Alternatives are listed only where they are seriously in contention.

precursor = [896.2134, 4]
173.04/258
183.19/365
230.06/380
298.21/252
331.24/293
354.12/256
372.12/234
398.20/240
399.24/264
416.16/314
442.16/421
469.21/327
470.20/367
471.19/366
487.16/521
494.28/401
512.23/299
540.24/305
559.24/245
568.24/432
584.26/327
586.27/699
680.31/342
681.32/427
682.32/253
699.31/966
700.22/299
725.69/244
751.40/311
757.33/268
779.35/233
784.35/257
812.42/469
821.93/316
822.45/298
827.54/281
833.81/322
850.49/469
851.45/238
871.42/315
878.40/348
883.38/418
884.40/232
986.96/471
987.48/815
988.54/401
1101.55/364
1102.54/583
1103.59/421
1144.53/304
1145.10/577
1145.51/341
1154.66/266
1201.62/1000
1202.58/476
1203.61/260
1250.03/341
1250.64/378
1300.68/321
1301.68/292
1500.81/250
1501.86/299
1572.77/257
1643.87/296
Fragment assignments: 331.24 [y3+ +AIK] | 494.28 [y4+ +Y] | 680.31 [y6+ +SV] | 850.49 [y8+ +GI] | 987.48 [y9+ +H] | 1102.54 [y10+ +D] | 1201.62 [y11+ +V] | 1300.68 [y12+ +V] | 1500.81 [y14+ +SL] | 821.93 [y16++ +AA] | 986.96 [y19++ +DDV] | 1101.55 [y21++ +TQ] | 1144.53 [y22++ +S] | 1250.03 [y24++ +PL] | 833.81 [y24+++] | 173.04 [b2+ +N[Deamidated]G] | 230.06 [b3+ +G] | 416.16 [b5+ +AD] | 487.16 [b6+ +A] | 586.27 [b7+ +V] | 699.31 [b8+ +L] | 812.42 [b9+ +I] | 883.38 [b10+ +A] | 398.20 [b5-H2O+] | 568.24 [b7-H2O+] | 681.32 [b8-H2O+] | 784.35 [a9+] | 871.42 [y25+++ or y17++] | 700.22 [b8+ isotope] | 851.45 [y8+ isotope] | 884.40 [b10+ isotope] | 988.54 [y9+ isotope] | 1103.59 [y10+ isotope] | 1202.58 [y11+ isotope] | 1301.68 [y12+ isotope]
Leading candidate: N[Deamidated]GGADAVLIASNPLSTQDDVAASLVVDHGISVYAIK
Estimated probability: 0.98
Alternatives: none
PTMs: deamidation on N1 | Elemental formula: C156H253N41O55 | Mass error: -0.4 ppm | Intensity explained: 62% | Bonds covered: 22 of 35 | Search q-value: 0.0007 | Species: Trichodesmium erythraeum

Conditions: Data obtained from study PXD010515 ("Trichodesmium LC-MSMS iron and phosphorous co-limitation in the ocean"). The sample comes from Trichodesmium erythraeum IMS101. The digesting enzyme was trypsin. Acquired on Orbitrap Fusion. MS2 resolution: low (0.5 m/z tolerance).